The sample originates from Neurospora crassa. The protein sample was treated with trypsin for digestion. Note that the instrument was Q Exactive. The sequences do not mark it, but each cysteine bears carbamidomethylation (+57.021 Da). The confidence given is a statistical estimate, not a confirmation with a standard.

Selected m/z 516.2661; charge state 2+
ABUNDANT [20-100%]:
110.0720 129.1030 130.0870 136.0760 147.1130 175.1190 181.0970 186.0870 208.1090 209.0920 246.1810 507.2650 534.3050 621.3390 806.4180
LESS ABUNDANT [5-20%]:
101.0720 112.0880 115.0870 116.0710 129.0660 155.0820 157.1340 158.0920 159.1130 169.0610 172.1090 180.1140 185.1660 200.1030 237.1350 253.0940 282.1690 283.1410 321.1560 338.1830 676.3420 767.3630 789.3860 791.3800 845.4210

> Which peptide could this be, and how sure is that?
QPGQSPVYR, 99%

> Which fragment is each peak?
175.12 -> y1 | 534.31 -> y4 | 806.42 -> y7 | 507.27 -> parent-H2O²⁺ | 208.11 -> b2-H2O | 621.34 -> y5 | 209.09 -> b2-NH3 | 136.08 -> Imm-Y | 186.09 -> int. GQ | 158.09 -> y1-NH3 | 789.39 -> y7-NH3 | 338.18 -> y2 | 101.07 -> a1 | 155.08 -> int. PG | 112.09 -> Imm-R-NH3 | 321.16 -> y2-NH3 | 283.14 -> b3 | 676.34 -> b7-H2O

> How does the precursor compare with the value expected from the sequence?
Against the calculated m/z of 516.2671, the error is -1.9 ppm.

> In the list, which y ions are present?
y1, y2, y4, y5 and y7.

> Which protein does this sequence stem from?
AMP-dependent synthetase/ligase domain-containing protein (NCU01170, Q1K863), residues 65 to 73.

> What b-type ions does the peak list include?
b3.